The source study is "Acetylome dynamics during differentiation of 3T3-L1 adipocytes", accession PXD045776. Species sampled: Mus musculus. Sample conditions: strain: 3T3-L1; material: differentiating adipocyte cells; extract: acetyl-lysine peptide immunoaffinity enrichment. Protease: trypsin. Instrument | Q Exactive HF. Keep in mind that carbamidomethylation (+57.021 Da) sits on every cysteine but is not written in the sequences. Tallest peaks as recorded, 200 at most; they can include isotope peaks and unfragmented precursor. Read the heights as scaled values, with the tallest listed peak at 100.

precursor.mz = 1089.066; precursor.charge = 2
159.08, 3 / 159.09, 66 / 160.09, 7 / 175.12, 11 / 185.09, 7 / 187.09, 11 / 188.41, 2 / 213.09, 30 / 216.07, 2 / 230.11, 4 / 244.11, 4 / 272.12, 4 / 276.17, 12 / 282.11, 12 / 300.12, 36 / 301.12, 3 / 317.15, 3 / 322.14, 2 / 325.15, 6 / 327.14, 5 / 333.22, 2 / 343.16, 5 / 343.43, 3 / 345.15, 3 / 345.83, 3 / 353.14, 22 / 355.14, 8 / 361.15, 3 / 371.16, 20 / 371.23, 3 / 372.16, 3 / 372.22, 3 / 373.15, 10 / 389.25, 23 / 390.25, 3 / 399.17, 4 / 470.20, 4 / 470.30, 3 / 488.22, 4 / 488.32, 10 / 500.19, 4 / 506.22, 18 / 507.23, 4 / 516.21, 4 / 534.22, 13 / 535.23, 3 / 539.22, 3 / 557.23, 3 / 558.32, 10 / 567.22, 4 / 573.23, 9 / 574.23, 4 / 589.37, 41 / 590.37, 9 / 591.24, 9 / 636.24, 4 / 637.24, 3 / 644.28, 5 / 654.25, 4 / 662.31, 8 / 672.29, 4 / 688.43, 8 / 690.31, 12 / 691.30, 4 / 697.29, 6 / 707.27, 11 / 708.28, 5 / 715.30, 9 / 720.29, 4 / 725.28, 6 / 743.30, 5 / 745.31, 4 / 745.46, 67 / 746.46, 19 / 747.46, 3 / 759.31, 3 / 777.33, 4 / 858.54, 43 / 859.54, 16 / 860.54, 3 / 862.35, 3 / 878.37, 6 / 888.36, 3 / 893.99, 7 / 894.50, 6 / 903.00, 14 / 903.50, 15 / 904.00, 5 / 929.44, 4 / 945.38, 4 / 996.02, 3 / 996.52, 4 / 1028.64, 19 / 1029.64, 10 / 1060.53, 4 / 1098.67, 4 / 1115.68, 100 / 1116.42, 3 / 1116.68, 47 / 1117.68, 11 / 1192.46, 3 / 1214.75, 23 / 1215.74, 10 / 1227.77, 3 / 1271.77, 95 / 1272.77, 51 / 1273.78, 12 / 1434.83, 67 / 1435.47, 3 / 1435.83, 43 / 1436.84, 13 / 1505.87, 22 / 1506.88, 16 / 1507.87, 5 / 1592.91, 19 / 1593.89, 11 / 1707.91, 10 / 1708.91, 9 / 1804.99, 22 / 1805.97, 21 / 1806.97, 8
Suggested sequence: EGWPDSAYGVSK[+42.0106]LGVTVLTR (0.99)
Calculated mass: 2176.1164 Da
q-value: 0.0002
From protein: Carbonyl reductase [NADPH] 3 (Cbr3, Q8K354)
Observed mass: 2176.117 Da
Stretches of unproven order: E1-G2
Peak annotations:
- 175.12: y1
- 276.17: y2
- 389.25: y3
- 488.32: y4
- 589.37: y5
- 688.43: y6
- 745.46: y7
- 858.54: y8
- 1028.64: y9
- 1115.68: y10
- 1214.75: y11
- 1271.77: y12
- 1434.83: y13
- 1505.87: y14
- 1592.91: y15
- 1707.91: y16
- 1804.99: y17
- 903.00: y17++
- 996.02: y18++
- 373.15: b3
- 470.20: b4
- 743.30: b7
- 1098.67: y10-NH3
- 893.99: y17-H2O++
- 355.14: b3-H2O
- 567.22: b5-H2O
- 654.25: b6-H2O
- 725.28: b7-H2O
- 888.36: b8-H2O
- 945.38: b9-H2O
- 159.08: a2
- 345.15: a3
- 185.09: PD-CO internal
- 213.09: PD internal
- 244.11: GW internal
- 282.11: PDS-H2O internal
- 300.12: PDS internal
- 322.14: SAY internal
- 371.16: PDSA internal
- 371.23: SK[+42.0106]L internal
- 399.17: WPD internal
- 470.30: VSK[+42.0106]L internal
- 534.22: PDSAY internal
- 591.24: PDSAYG internal
- 159.09: W immonium
- 160.09: W immonium isotope
- 301.12: PDS internal isotope
- 372.16: PDSA internal isotope
- 590.37: y5 isotope
- 746.46: y7 isotope
- 747.46: y7 2nd isotope
- 859.54: y8 isotope
- 860.54: y8 2nd isotope
- 903.50: y17++ isotope
- 904.00: y17++ 2nd isotope
- 996.52: y18++ isotope
- 1029.64: y9 isotope
- 1116.68: y10 isotope
- 1117.68: y10 2nd isotope
- 1215.74: y11 isotope
- 1272.77: y12 isotope
- 1273.78: y12 2nd isotope
- 1435.83: y13 isotope
- 1436.84: y13 2nd isotope
- 1506.88: y14 isotope
- 1507.87: y14 2nd isotope
- 1708.91: y16 isotope